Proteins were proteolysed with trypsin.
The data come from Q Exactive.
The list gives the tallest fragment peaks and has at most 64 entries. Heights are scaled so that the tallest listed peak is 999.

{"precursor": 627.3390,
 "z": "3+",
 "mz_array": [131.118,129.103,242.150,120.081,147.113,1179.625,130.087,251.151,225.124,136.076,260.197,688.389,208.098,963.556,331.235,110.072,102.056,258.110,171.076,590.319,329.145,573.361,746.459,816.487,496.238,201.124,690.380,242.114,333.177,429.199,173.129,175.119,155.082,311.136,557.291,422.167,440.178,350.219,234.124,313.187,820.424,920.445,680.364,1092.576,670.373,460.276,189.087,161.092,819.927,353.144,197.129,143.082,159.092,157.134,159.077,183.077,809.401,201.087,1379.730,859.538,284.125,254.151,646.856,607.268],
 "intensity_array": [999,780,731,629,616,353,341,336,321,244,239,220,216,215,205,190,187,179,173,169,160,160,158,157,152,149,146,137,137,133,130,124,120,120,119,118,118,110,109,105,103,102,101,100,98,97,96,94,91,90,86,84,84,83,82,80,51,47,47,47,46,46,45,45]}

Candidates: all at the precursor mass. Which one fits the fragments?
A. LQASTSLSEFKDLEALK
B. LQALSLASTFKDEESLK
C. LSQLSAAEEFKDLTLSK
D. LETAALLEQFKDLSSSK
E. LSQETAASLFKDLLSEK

The answer is LQASTSLSEFKDLEALK, option A. b and y ions matched to peaks: 17 for A, 5 for B, 2 for C, 3 for D and 2 for E.

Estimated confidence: almost certain
Explained peaks: 102.06: Imm-E | 120.08: Imm-F | 129.10: y1-H2O | 130.09: y1-NH3 | 147.11: y1 | 159.08: int AS | 161.09: int ST-CO | 171.08: int ST-H2O | 173.13: int SL-CO | 183.08: int EA-H2O | 189.09: int ST | 201.09: int EA | 201.12: int SL | 225.12: b2-NH3 | 242.15: b2 | 260.20: y2 | 313.19: b3 | 331.24: y3 | 429.20: int DLEA | 460.28: y4 | 573.36: y5 | 590.32: y10²⁺ | 646.86: y11²⁺ | 670.37: y6-H2O | 688.39: y6 | 690.38: y12²⁺ | 816.49: y7 | 819.93: y15²⁺ | 820.42: y15²⁺ 13C | 963.56: y8 | 1092.58: y9 | 1179.63: y10 | 1379.73: y12